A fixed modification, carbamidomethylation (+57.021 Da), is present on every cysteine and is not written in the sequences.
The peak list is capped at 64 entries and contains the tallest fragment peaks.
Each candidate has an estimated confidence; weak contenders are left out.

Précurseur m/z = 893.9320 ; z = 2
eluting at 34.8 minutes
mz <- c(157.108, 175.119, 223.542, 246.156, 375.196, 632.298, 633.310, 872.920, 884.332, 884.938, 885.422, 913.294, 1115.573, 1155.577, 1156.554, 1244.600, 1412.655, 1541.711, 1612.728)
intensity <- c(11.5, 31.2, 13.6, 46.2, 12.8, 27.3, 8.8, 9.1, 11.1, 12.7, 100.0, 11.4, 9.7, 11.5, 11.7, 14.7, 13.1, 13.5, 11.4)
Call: RQEEEAAVLEAGEEAR
P(correct): 0.90
Not ruled out: nothing close
Elemental formula: C72H119N23O30 | Mass error: +0.1 ppm | Intensity explained: 85% | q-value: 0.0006 | From protein: Myosin-14 (Myh14, Q6URW6) | Species: Mus musculus | Measured neutral mass: 1785.849 Da | Order taken from the database: R1-E4, A6-E10, A11-E13
Annotation: {"157.108": "y1-H2O", "175.119": "y1", "246.156": "y2", "375.196": "y3", "632.298": "y6", "633.310": "b12-H2O^2", "884.938": "precursor-H2O^2", "885.422": "precursor-NH3^2", "1115.573": "y11", "1155.577": "b10", "1244.600": "y12", "1412.655": "b13", "1541.711": "b14", "1612.728": "b15"}

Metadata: The origin of the sample is Mus musculus. Recorded for this sample: material: intestinal crypt protein extract; treatment: control RNA probe pull-down; extract: biotin RNA probe pull-down eluate. Protease: trypsin. Setup: Q Exactive, HCD.